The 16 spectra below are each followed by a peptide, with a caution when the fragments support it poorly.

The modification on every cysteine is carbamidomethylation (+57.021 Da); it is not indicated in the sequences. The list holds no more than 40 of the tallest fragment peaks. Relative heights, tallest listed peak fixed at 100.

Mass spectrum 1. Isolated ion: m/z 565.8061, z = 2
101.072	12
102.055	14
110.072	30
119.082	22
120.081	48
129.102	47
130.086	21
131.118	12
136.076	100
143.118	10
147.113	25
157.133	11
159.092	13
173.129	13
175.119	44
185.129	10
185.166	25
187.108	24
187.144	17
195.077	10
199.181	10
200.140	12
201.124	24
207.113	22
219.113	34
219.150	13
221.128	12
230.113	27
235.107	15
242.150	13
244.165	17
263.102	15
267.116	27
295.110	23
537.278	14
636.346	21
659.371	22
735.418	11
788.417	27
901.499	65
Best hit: TQLEEELLR, probability 0.99
Chemical formula: C48H83N13O18 | Residues whose order the peaks leave open: T1-Q2, E5-L8
Explained peaks: 901.50: y7, 175.12: y1, 230.11: b2, 788.42: y6, 659.37: y5, 102.06: imm(E), 101.07: imm(Q)

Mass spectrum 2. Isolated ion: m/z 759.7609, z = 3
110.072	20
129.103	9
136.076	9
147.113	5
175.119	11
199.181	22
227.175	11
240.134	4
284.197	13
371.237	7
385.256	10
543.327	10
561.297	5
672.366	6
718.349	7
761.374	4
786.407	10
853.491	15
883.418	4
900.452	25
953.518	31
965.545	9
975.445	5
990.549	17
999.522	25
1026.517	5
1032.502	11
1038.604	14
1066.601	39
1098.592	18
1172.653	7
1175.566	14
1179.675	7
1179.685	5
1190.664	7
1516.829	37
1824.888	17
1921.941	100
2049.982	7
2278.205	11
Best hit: ISQRPNVTGIIVVNNEGTPIR, probability 0.99
Chemical formula: C98H169N31O31 | Residues whose order the peaks leave open: I1-G9, G17-T18, P19-I20
Explained peaks: 1066.60: b10, 953.52: b9, 900.45: y8, 999.52: y9, 1098.59: y10, 1038.60: a10, 284.20: internal-GII, 175.12: y1, 786.41: y7, 385.26: y3, 543.33: y5, 672.37: y6, 1179.69: b11

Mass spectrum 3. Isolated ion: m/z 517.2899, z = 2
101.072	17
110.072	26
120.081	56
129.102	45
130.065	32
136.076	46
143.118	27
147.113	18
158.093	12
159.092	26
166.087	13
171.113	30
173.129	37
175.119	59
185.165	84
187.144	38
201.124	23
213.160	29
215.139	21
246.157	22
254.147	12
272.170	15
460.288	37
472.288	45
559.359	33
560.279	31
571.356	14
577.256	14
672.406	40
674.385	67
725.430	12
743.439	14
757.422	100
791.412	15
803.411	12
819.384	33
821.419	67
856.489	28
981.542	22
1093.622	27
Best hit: IVM(ox)DVTIAR, probability 0.99
Chemical formula: C44H80N12O14S | Residues whose order the peaks leave open: I1-V2, T6-I7
Explained peaks: 757.42: y7-CH4SO, 185.17: a2, 821.42: y7, 674.39: y6, 175.12: y1, 460.29: y4, 559.36: y5, 213.16: b2, 856.49: y8-CH4SO, 246.16: y2, 803.41: y7-H2O, 158.09: y1-NH3

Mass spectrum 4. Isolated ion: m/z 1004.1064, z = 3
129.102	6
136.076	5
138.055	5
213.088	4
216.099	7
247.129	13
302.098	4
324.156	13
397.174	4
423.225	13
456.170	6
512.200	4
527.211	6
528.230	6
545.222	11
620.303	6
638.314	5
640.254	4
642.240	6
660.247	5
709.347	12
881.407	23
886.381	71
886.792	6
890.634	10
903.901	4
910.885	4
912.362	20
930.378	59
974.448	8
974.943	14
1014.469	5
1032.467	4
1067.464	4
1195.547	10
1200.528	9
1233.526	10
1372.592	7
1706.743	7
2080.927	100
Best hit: DGETAADGNVPPEVSQAGDGEKPPSDDQLD, probability 0.90
Chemical formula: C122H188N34O55 | Residues whose order the peaks leave open: D1-E3, T4-A6, G8-V10, P11-A17, G18-D19, G20-E21, P23-Q28, L29-D30
Explained peaks: 2080.93: y20, 886.38: y8, 930.38: b10, 912.36: b10-H2O, 247.13: y2, 324.16: internal-PPE, 423.23: internal-VPPE, 545.22: b6, 1233.53: y24 2+, 1200.53: y11, 216.10: internal-SQ, 1372.59: y13, 527.21: b6-H2O, 642.24: b7-H2O, 456.17: b5-H2O, 638.31: internal-PPEVSQ, 660.25: b7, 1014.47: y9, 1032.47: y20-NH3 2+, 640.25: internal-PPSDDQ, 397.17: internal-PPSD, 302.10: b3, 512.20: internal-PPSDD

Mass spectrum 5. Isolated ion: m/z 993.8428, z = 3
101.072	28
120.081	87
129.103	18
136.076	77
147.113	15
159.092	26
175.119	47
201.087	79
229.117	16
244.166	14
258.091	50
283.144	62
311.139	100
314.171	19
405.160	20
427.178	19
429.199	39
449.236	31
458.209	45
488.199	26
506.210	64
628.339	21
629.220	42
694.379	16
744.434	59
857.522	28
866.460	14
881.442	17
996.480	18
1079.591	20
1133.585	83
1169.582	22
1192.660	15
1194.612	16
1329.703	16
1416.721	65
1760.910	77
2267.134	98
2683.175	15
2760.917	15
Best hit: AELDLTAPCFTPEAASLIEQLLQSHPK, probability 0.90
Chemical formula: C132H211N33O43S | Residues whose order the peaks leave open: A1-E2, L5-A7, P8-L17, E19-H25
Explained peaks: 120.08: imm(F), 1133.59: y20 2+, 201.09: b2, 506.21: internal-PCFT, 429.20: b4, 101.07: imm(Q), 405.16: internal-PCF, 1079.59: y9, 314.17: b3, 129.10: y1-H2O, 147.11: y1, 1192.66: y10, 244.17: y2

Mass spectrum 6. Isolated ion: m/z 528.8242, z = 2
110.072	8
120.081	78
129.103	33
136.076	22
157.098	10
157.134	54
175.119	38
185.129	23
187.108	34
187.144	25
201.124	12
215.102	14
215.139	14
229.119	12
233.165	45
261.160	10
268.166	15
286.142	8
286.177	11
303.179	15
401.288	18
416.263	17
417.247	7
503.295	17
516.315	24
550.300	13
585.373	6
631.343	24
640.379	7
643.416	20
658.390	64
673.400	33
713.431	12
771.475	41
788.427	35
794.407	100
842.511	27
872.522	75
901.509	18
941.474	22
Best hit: AITLELLAGR, probability 0.99
Chemical formula: C47H85N13O14 | Residues whose order the peaks leave open: A1-I2, E5-L6, A8-G9
Explained peaks: 872.52: y8, 658.39: y6, 157.13: a2, 771.48: y7, 175.12: y1, 185.13: b2, 416.26: y4, 268.17: b3-H2O, 303.18: y3, 286.18: b3, 640.38: y6-H2O

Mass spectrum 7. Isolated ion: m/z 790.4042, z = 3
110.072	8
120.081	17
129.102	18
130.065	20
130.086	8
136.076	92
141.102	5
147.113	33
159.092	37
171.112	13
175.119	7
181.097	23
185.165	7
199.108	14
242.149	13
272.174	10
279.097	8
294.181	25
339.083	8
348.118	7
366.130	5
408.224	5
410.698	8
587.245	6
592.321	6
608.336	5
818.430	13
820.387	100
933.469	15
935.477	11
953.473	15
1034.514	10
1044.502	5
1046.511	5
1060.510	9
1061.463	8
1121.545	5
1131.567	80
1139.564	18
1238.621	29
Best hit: LQVNHPYTWVPTLPESCLSK, probability 0.90
Chemical formula: C108H165N27O31S | Residues whose order the peaks leave open: L1-Q2, V3-H5, P6-T8, P14-S19
Explained peaks: 820.39: y7, 136.08: imm(Y), 1131.57: y10, 159.09: imm(W), 147.11: y1, 1238.62: b10, 181.10: internal-PT-H2O, 129.10: y1-H2O, 1139.56: b9, 933.47: y8, 953.47: b8, 199.11: internal-PT, 242.15: b2, 171.11: internal-PT-CO, 935.48: b8-H2O, 1034.51: y9, 110.07: imm(H), 410.70: y7 2+, 130.09: y1-NH3, 592.32: b5, 587.25: internal-PESCL, 1121.55: b9-H2O

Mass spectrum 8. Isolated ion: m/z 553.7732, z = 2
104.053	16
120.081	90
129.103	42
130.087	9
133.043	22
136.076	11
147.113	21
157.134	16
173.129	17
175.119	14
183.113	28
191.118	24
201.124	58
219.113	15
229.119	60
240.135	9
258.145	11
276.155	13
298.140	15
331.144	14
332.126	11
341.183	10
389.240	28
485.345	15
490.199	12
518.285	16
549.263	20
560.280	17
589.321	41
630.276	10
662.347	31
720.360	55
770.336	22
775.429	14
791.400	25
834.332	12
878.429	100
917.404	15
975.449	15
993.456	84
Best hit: IDSAMAELEK, probability 0.99
Chemical formula: C46H79N11O18S | Residues whose order the peaks leave open: none
Explained peaks: 878.43: y8, 993.46: y9, 229.12: b2, 201.12: a2, 720.36: y6, 129.10: y1-H2O, 589.32: y5, 389.24: y3, 791.40: y7, 147.11: y1, 518.29: y4, 104.05: imm(M), 298.14: b3-H2O, 975.45: y9-H2O, 276.16: y2, 332.13: internal-MAE, 258.15: y2-H2O, 130.09: y1-NH3

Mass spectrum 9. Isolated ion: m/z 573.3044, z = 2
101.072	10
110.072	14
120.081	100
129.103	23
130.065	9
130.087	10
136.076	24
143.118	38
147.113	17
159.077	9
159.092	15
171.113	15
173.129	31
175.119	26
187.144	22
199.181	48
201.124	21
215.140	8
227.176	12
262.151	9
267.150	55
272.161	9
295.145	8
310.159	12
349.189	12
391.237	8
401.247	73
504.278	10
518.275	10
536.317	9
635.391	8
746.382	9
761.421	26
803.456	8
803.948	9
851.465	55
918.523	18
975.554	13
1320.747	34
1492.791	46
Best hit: FFSEVFTLR, probability 0.99
Chemical formula: C56H80N12O14 | Residues whose order the peaks leave open: S3-E4, F6-L8
Explained peaks: 120.08: imm(F), 851.47: y7, 267.15: a2, 175.12: y1, 536.32: y4, 635.39: y5, 295.15: b2

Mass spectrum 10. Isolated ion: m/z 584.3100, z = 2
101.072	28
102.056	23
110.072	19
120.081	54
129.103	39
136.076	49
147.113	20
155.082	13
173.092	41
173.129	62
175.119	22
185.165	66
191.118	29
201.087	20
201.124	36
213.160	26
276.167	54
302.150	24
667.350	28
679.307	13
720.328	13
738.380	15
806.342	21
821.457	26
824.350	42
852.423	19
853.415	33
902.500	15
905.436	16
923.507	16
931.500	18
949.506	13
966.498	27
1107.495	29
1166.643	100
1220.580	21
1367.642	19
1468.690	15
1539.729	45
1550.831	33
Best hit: AFQTNAAAFVK, probability 0.85; alternatively TVIGEPYM(ox)LK as its M+1 isotope, probability 0.05
Different peptides fit this precursor.
Chemical formula: C54H82N14O15 | Residues whose order the peaks leave open: A1-F2, T4-V10
Explained peaks for the leading candidate: 120.08: imm(F), 129.10: y1-H2O, 191.12: a2, 101.07: imm(Q), 821.46: y8, 147.11: y1, 931.50: y9-H2O, 949.51: y9

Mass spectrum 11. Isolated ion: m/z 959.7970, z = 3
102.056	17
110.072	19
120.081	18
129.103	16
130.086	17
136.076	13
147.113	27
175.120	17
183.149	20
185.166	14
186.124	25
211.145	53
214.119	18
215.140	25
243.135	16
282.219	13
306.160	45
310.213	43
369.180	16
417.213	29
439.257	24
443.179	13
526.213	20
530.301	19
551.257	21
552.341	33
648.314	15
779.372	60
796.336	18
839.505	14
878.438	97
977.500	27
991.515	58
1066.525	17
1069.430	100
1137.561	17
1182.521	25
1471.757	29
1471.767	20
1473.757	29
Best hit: EIPLVPFTALPSEETAIGTDTACDAMK, probability 0.60; alternatively something else, probability 0.40
Explained peaks: 1069.43: y10, 310.21: internal-PLV, 552.34: b5, 417.21: internal-PFTA, 147.11: y1, 1182.52: y11, 215.14: a2, 526.21: y10-H2O 2+, 530.30: internal-PFTAL, 120.08: imm(F), 796.34: y7, 130.09: y1-NH3, 102.06: a1, 243.14: b2, 129.10: y1-H2O, 443.18: internal-PSEE

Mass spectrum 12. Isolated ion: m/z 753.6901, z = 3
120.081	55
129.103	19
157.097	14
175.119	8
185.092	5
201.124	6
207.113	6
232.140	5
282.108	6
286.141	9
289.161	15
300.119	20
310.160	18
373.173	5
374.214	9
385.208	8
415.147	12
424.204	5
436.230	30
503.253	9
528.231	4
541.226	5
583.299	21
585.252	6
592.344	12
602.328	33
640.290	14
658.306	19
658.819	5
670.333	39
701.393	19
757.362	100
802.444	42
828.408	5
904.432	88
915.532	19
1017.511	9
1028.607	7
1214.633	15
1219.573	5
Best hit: GVESEGVGIDPSDIFSSFFGGR, probability 0.99
Chemical formula: C100H147N25O35 | Residues whose order the peaks leave open: G1-V2, E5-V7, G8-I9, S12-D13
Explained peaks: 757.36: y7, 904.43: y8, 120.08: imm(F), 670.33: y6, 436.23: y4, 583.30: y5, 300.12: internal-DPS, 658.31: b7, 129.10: a2, 289.16: y3, 157.10: b2, 640.29: b7-H2O, 415.15: internal-DPSD, 286.14: b3, 1017.51: y9, 175.12: y1, 385.21: internal-VGID, 282.11: internal-DPS-H2O, 1219.57: y11, 541.23: b6-H2O, 373.17: b4, 658.82: y12 2+, 232.14: y2, 828.41: b9, 185.09: internal-PS

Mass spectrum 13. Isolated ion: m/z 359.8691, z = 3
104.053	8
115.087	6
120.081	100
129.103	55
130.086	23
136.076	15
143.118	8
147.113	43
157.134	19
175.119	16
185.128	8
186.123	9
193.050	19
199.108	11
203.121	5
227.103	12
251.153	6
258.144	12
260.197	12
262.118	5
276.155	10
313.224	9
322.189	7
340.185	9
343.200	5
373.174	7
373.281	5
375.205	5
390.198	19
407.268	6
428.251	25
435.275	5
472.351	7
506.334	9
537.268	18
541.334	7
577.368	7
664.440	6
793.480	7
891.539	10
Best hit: KAIDLFNEK, probability 0.99
Chemical formula: C49H80N12O15 | Residues whose order the peaks leave open: K1-I3
Explained peaks: 120.08: imm(F), 129.10: y1-H2O, 147.11: y1, 428.25: b4, 130.09: y1-NH3, 157.13: internal-AI-CO, 390.20: y3, 537.27: y4, 258.14: y2-H2O, 276.16: y2, 313.22: b3, 185.13: internal-AI, 373.17: y3-NH3, 541.33: b5, 375.21: internal-LFN, 262.12: internal-FN

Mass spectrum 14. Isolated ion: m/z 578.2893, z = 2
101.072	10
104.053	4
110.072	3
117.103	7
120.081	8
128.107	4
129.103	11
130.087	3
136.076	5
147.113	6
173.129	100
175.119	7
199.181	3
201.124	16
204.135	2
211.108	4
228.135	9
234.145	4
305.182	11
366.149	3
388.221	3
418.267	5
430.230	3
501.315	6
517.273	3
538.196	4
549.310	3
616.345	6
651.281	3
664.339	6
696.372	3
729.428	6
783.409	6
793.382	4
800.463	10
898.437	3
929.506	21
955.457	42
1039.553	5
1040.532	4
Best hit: TVGDSFMIASK, probability 0.99
Chemical formula: C50H82N12O17S | Residues whose order the peaks leave open: T1-V2
Explained peaks: 173.13: a2, 955.46: y9, 201.12: b2, 305.18: y3, 129.10: y1-H2O, 120.08: imm(F), 147.11: y1, 783.41: y7, 418.27: y4, 104.05: imm(M), 234.15: y2, 696.37: y6, 130.09: y1-NH3, 898.44: y8, 549.31: y5, 366.15: internal-SFM

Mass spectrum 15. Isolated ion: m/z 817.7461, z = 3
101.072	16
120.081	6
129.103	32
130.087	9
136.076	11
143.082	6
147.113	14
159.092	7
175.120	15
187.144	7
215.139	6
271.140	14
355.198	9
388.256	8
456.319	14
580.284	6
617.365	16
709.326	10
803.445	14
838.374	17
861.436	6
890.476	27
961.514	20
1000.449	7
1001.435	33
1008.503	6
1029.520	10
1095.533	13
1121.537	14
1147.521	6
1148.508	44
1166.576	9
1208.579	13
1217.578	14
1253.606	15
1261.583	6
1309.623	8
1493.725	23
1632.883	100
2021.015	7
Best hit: LKGVGADADTTLTSCASWTQLQK, probability 0.90
Chemical formula: C104H171N29O37S | Residues whose order the peaks leave open: L1-T11, T19-Q20, L21-Q22
Explained peaks: 129.10: y1-H2O, 890.48: y7, 961.51: y8, 101.07: imm(Q), 617.37: y5, 147.11: y1, 803.45: y6, 1121.54: y9, 1208.58: y10, 1029.52: b11, 130.09: y1-NH3, 1309.62: y11, 388.26: y3, 159.09: imm(W)

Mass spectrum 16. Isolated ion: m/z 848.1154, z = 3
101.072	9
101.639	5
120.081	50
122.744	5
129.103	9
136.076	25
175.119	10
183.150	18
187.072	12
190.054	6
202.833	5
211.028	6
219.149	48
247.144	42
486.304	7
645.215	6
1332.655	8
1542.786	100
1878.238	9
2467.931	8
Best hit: VFVDAQQIVPLTGYLEELHNTR, probability 0.60; alternatively something else, probability 0.40
Explained peaks: 1542.79: y13, 120.08: imm(F), 219.15: a2, 247.14: b2, 136.08: imm(Y), 187.07: internal-DA, 175.12: y1, 101.07: imm(Q), 1332.66: y11

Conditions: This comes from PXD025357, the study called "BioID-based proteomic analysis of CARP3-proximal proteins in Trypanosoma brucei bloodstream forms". The origin of the sample is Trypanosoma brucei. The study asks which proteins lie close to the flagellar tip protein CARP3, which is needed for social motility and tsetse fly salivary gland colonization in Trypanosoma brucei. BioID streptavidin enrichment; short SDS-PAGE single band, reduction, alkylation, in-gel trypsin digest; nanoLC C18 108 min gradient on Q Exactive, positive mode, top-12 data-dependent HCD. Digestion: trypsin. The data come from Q Exactive. Fragment peaks have been charge-reduced to 1+ wherever their charge could be determined.